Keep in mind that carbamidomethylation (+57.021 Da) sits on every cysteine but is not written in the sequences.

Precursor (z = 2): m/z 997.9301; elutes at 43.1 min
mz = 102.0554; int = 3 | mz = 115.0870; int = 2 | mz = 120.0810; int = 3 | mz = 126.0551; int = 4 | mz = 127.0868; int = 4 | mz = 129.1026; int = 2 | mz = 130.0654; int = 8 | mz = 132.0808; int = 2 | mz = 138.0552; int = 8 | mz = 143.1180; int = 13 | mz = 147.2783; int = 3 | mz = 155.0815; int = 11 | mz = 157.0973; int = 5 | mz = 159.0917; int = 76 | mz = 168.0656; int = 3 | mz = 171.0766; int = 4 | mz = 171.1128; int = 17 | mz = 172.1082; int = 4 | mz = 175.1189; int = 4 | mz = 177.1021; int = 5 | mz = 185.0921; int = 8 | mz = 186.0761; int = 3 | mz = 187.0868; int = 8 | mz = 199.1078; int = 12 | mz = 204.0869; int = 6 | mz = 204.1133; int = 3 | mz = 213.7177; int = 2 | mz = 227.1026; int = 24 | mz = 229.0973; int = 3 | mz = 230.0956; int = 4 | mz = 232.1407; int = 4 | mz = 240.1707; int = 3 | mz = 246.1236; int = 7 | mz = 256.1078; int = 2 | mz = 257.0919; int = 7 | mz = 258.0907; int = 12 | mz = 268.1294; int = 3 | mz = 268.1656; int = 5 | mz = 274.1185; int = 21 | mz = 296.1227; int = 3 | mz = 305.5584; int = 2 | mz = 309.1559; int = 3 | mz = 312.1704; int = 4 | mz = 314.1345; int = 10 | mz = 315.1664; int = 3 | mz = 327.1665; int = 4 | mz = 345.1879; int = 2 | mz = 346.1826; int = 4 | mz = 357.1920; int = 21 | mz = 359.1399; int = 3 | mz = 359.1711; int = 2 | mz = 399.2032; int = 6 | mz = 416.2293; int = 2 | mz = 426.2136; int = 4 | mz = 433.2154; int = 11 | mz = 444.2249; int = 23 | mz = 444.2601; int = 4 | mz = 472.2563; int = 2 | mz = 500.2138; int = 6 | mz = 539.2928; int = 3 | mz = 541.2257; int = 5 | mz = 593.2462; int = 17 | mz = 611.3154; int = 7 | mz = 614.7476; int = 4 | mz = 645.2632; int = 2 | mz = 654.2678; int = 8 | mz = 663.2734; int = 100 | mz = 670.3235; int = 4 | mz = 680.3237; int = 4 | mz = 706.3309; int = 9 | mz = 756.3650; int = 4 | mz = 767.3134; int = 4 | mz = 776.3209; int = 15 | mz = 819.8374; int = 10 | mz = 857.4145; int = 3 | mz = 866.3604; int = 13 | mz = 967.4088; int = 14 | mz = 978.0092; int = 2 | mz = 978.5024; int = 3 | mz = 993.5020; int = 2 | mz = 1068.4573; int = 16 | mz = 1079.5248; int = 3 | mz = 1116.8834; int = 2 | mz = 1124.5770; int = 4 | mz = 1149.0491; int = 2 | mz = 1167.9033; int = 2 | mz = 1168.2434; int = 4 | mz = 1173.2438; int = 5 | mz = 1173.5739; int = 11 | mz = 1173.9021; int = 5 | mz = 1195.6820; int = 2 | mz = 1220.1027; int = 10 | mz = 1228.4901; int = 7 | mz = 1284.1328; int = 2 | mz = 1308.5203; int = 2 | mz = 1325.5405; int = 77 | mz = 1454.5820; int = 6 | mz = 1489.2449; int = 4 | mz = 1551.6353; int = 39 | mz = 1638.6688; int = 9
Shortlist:
1) AVWSPEPCTTCLCSNGR: very strong
Precursor error: +0.6 ppm
Explained intensity: 74%
Taxon: Mus musculus
Residues the ladder does not order: A1-V2
Assignments: 663.2734 is y11^2; 1325.5405 is y11; 159.0917 is W immonium; 1551.6353 is y13; 227.1026 is internal PE; 444.2249 is b4; 274.1185 is internal WS; 357.1920 is b3; 593.2462 is y5; 171.1128 is b2; 1068.4573 is y9; 776.3209 is y13^2; 967.4088 is y8; 143.1180 is a2; 866.3604 is y7; 258.0907 is internal PC; 199.1078 is internal PE-CO; 433.2154 is y4; 314.1345 is internal SPE; 819.8374 is y14^2; 706.3309 is y6; 1638.6688 is y14; 654.2678 is y11-H2O^2; 185.0921 is internal SP; 1228.4901 is y10; 246.1236 is internal WS-CO; 1454.5820 is y12; 500.2138 is internal WSPE; 157.0973 is internal SP-CO; 767.3134 is y13-H2O^2; 232.1407 is y2; 230.0956 is internal PC-CO; 426.2136 is b4-H2O; 175.1189 is y1; 614.7476 is y10^2; 670.3235 is b6; 346.1826 is y3; 359.1399 is internal PCT; 296.1227 is internal SPE-H2O; 102.0554 is E immonium; 1308.5203 is y11-NH3; 256.1078 is internal WS-H2O; 416.2293 is a4

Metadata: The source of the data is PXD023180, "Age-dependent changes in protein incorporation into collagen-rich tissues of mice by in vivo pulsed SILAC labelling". Derived from Mus musculus. Bone/cartilage: DTT/IAA, 4 M GuHCl, trypsin; plasma and cryomilled skin: urea/SDS extraction, methanol/chloroform precipitation, trypsin; C18 SPE. Nano-LC (50 cm EASY-Spray, 60 min gradient) on Orbitrap Fusion Lumos or Q Exactive HF. Sample conditions: treatment: pulsed SILAC heavy lysine diet. Protein cleavage by trypsin. Ion dissociation was performed by HCD.